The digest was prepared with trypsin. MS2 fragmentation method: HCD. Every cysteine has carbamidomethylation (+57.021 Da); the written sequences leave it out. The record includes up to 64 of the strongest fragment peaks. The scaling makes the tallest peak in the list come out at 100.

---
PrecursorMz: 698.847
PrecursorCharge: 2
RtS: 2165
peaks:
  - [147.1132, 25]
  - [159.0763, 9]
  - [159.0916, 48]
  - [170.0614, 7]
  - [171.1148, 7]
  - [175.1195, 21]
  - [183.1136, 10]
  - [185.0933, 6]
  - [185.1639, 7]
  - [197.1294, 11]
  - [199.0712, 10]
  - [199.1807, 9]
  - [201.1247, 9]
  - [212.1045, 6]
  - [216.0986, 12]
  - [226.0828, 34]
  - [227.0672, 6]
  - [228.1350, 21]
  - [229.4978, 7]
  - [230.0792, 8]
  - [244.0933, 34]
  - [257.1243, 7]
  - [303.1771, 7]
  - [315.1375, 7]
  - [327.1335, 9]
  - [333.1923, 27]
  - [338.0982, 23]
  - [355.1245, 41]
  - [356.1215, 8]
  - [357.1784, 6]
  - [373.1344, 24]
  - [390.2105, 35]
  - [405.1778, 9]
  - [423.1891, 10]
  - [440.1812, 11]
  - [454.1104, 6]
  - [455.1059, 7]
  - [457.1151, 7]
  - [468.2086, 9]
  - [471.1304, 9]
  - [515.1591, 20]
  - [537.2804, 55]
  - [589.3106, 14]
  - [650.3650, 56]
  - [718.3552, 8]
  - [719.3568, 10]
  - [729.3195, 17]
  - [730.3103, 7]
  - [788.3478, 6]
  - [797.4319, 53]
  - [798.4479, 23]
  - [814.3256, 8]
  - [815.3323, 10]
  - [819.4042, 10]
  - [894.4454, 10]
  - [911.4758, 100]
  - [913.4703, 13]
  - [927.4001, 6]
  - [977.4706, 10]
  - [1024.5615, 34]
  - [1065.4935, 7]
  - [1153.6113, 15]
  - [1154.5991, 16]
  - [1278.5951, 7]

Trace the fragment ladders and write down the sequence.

Precursor m/z = 698.847, charge = 2+, neutral mass = 1395.679 Da.

From a start of water plus a proton (19.018), the y ions read from the C-terminal end:
y1 175.1195: +156.1017 = R
y2 303.1771: +128.0576 = Q
y3 390.2105: +87.0334 = S
y4 537.2804: +147.0699 = F
y5 650.3650: +113.0846 = L/I
y6 797.4319: +147.0669 = F
y7 911.4758: +114.0439 = N
y8 1024.5615: +113.0857 = L/I
y9 1153.6113: +129.0498 = E
From the final y ion to the full peptide (MH+): 243.08 = possibly D + Q, or E + N (order not shown)

b series, N-terminal residue first, counted from a proton (1.007):
b2 244.0933: +243.0860 = possibly D + Q, or E + N, or G + W (order not shown)
b3 373.1344: +129.0411 = E

The steps fix <243.0860>ELNFLFSQR, where a mass stands for residues that they leave open. L = Leu or Ile.

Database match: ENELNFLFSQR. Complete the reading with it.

243.0860 Da is EN, whose residues add up to 243.086.
Peptide mass: 1395.678 Da (calculated).

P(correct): 99%
Annotation: 911.4758 (y7); 650.3650 (y5); 537.2804 (y4); 797.4319 (y6); 355.1245 (b3-H2O); 390.2105 (y3); 244.0933 (b2); 1024.5615 (y8); 226.0828 (b2-H2O); 373.1344 (b3); 228.1350 (internal LN); 175.1195 (y1); 729.3195 (b6-H2O); 1153.6113 (y9); 216.0986 (a2); 894.4454 (y7-NH3); 468.2086 (b4-H2O); 730.3103 (b6-NH3); 303.1771 (y2); 227.0672 (b2-NH3); 357.1784 (internal NEL)